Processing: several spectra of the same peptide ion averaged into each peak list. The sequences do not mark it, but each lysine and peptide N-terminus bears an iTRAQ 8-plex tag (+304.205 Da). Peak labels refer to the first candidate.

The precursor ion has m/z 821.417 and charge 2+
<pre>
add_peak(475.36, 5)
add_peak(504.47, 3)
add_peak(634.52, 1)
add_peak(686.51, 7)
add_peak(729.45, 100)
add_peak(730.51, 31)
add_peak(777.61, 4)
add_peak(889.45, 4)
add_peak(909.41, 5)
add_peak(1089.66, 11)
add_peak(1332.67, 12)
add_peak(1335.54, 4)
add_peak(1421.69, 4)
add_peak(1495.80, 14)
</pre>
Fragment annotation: b8 = 1089.66, b11 +GVS = 1332.67, b12 +Y = 1495.80
ID: VGEVVN[+0.9840]GEGVSYQ
Conf.: probable, 90%
Other candidates: none found
PTMs: deamidation on N6; Theoretical neutral mass: 1640.8200 Da; Share of listed intensity explained: 18%; Bonds covered: 3 of 12

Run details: The sample under study is from Arabidopsis thaliana. Fragment ions were generated by CID. Low-resolution MS/MS; allow 0.5 m/z on fragment masses.